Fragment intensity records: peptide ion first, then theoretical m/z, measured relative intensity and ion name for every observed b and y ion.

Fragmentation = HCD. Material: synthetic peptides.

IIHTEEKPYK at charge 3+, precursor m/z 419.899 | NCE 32
147.11 : 369 <y1>,
204.12 : 83 <y3(2+)>,
227.18 : 73 <b2>,
310.18 : 300 <y2>,
362.19 : 18 <b6(2+)>,
364.23 : 130 <b3>,
407.23 : 833 <y3>,
447.73 : 90 <y7(2+)>,
465.28 : 30 <b4>,
516.26 : 1000 <y8(2+)>,
535.32 : 158 <y4>,
572.80 : 209 <y9(2+)>,
594.32 : 49 <b5>,
664.37 : 125 <y5>,
723.37 : 50 <b6>,
793.41 : 168 <y6>,
894.46 : 557 <y7>,
1031.52 : 19 <y8>

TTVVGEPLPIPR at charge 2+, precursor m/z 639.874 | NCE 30
175.12 : 102 <y1>,
203.10 : 243 <b2>,
272.17 : 203 <y2>,
302.17 : 358 <b3>,
346.73 : 30 <y6(2+)>,
401.24 : 124 <b4>,
458.26 : 36 <b5>,
482.31 : 193 <y4>,
538.83 : 45 <y10(2+)>,
587.30 : 73 <b6>,
692.45 : 1000 <y6>,
821.49 : 132 <y7>,
878.51 : 848 <y8>,
977.58 : 434 <y9>,
1076.65 : 111 <y10>

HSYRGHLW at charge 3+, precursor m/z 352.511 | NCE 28
205.10 : 412 <y1>,
225.10 : 106 <b2>,
272.63 : 13 <b4(2+)>,
301.15 : 57 <b5(2+)>,
318.18 : 102 <y2>,
369.68 : 1000 <b6(2+)>,
426.22 : 282 <b7(2+)>,
459.73 : 85 <y7(2+)>,
601.28 : 253 <b5>,
738.34 : 406 <b6>

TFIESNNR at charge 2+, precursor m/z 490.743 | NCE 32
175.12 : 42 <y1>,
249.12 : 469 <b2>,
289.16 : 17 <y2>,
362.21 : 28 <b3>,
366.69 : 24 <y6(2+)>,
403.20 : 36 <y3>,
440.22 : 4 <y7(2+)>,
490.24 : 410 <y4>,
491.25 : 67 <b4>,
619.28 : 723 <y5>,
732.36 : 1000 <y6>,
879.43 : 35 <y7>

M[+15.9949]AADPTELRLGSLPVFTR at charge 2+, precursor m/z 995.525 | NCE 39
175.12 : 133 <y1>,
219.08 : 28 <b2>,
276.17 : 17 <y2>,
423.24 : 29 <y3>,
619.36 : 58 <y5>,
629.89 : 152 <y11(2+)>,
793.46 : 1000 <y14(2+)>,
876.49 : 75 <y8>,
922.01 : 45 <y17(2+)>,
989.58 : 113 <y9>

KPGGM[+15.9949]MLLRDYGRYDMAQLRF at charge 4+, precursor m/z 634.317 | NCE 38
166.09 : 554 <y1>,
226.15 : 96 <b2>,
322.19 : 78 <y2>,
340.20 : 32 <b4>,
435.27 : 51 <y3>,
563.33 : 46 <y4>,
600.30 : 42 <y9(2+)>,
628.81 : 81 <y10(2+)>,
634.37 : 256 <y5>,
639.66 : 44 <y15(3+)>,
710.35 : 1000 <y11(2+)>,
732.36 : 974 <y17(3+)>,
765.41 : 575 <y6>,
767.86 : 145 <y12(2+)>,
770.37 : 189 <y19(3+)>,
790.39 : 134 <b20(3+)>,
802.72 : 315 <y20(3+)>,
880.43 : 95 <y7>,
1043.50 : 115 <y8>,
1115.57 : 98 <b10>

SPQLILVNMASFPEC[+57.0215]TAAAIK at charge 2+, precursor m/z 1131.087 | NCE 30
147.11 : 37 <y1>,
260.20 : 36 <y2>,
313.15 : 264 <b3>,
331.23 : 72 <y3>,
402.27 : 115 <y4>,
426.23 : 856 <b4>,
473.31 : 84 <y5>,
539.32 : 843 <b5>,
574.36 : 36 <y6>,
652.40 : 580 <b6>,
734.39 : 39 <y7>,
751.47 : 304 <b7>,
863.43 : 34 <y8>,
865.51 : 112 <b8>,
960.48 : 1000 <y9>,
996.55 : 140 <b9>,
1067.59 : 34 <b10>,
1107.55 : 277 <y10>,
1194.58 : 455 <y11>,
1265.62 : 487 <y12>,
1396.66 : 214 <y13>,
1510.70 : 589 <y14>,
1609.77 : 264 <y15>,
1722.86 : 286 <y16>,
1835.94 : 84 <y17>

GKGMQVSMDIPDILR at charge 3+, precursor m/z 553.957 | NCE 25
175.12 : 12 <y1>,
186.12 : 20 <b2>,
288.20 : 10 <y2>,
301.16 : 3 <b6(2+)>,
307.19 : 576 <y5(2+)>,
344.68 : 13 <b7(2+)>,
363.73 : 20 <y6(2+)>,
374.19 : 14 <b4>,
401.29 : 51 <y3>,
467.71 : 104 <b9(2+)>,
486.76 : 10 <y8(2+)>,
502.24 : 63 <b5>,
516.31 : 79 <y4>,
524.25 : 26 <b10(2+)>,
601.31 : 72 <b6>,
613.37 : 1000 <y5>,
688.34 : 53 <b7>,
726.45 : 42 <y6>,
819.39 : 20 <b8>,
841.48 : 90 <y7>,
934.41 : 385 <b9>,
972.52 : 28 <y8>,
1047.50 : 168 <b10>,
1059.55 : 12 <y9>